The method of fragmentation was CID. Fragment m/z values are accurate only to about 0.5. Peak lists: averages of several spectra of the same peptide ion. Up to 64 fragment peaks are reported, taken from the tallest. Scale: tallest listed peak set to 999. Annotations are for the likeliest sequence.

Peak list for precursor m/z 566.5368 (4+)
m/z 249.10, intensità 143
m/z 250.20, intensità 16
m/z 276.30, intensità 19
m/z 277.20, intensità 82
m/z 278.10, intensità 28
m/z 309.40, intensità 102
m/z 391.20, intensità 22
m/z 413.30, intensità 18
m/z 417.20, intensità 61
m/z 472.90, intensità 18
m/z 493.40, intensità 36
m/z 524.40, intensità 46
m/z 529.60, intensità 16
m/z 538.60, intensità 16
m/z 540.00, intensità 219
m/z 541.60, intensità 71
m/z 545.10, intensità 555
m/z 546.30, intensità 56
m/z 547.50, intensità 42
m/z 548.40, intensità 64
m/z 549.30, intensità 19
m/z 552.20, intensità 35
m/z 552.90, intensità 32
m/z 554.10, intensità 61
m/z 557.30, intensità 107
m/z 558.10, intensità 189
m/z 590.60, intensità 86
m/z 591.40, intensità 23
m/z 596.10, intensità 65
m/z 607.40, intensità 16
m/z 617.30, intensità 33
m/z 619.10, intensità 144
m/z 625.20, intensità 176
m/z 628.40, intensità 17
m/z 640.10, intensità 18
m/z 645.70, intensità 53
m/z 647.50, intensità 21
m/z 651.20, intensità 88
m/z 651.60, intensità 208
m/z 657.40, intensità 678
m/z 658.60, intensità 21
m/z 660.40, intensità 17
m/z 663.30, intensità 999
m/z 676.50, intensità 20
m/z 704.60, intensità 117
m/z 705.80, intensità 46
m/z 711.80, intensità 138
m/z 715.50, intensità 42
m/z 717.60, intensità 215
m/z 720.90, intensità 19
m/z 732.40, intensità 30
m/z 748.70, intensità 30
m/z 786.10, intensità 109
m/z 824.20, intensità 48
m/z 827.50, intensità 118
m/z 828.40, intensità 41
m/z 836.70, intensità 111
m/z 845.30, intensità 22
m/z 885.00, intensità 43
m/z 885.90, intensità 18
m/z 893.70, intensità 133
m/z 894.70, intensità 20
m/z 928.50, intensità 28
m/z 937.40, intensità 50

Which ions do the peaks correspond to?
y5 = 617.30 | y5++ = 309.40 | y6 = 732.40 | y7 = 845.30 | y11++ = 647.50 | y12++ = 704.60 | y13++ = 786.10 | y14++ = 836.70 | y14+++ = 558.10 | y15++ = 893.70 | y16+++ = 625.20 | y18+++ = 717.60 | b2 = 277.20 | b3 = 391.20 | b14++ = 824.20 | b11-H2O++ = 651.60 | a2 = 249.10 | y17+++ or b17+++ = 663.30 | y7-H2O or y14-H2O++ = 827.50

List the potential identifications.
IYNSNTYNLVHVIDGFHTR
Probability: 99%

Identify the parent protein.
Probable cytosolic Fe-S cluster assembly factor SPAC806.02c (SPAC806.02c, Q9UT57), residues 316 to 334.

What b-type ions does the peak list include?
b2, b3 and b14.

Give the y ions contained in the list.
y5, y6, y7, y11, y12, y13, y14, y15, y16 and y18.